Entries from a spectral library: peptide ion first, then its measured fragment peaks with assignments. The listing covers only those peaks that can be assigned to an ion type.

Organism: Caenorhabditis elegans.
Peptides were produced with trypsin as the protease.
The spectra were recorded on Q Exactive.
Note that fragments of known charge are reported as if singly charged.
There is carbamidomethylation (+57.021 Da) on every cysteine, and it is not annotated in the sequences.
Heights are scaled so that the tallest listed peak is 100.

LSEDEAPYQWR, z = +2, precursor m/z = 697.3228
159.092 (3) Imm-W; 173.128 (9) a2;
175.119 (12) y1; 183.112 (3) b2-H2O;
189.087 (4) internal SE-CO; 199.071 (6) internal SE-H2O;
201.087 (3) internal EA; 201.123 (16) b2;
217.082 (4) internal SE; 245.076 (8) internal ED;
332.110 (3) internal SED; 361.196 (3) y2;
375.189 (5) y5++; 489.261 (3) y3;
749.372 (100) y5; 820.409 (37) y6;
949.449 (8) y7; 1064.475 (22) y8;
1193.532 (6) y9; 1280.556 (6) y10
How sure: 0.99

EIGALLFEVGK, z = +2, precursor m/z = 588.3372
143.117 (24) internal IG-CO; 171.112 (11) internal IG;
204.134 (23) y2; 215.139 (100) a2;
243.135 (6) b2; 282.144 (15) b3-H2O;
303.203 (27) y3; 353.182 (41) b4-H2O;
390.203 (5) internal LFE; 414.234 (5) y4-H2O;
432.242 (6) y4; 579.314 (28) y5;
692.394 (16) y6; 805.482 (17) y7;
933.540 (37) y9
How sure: 0.99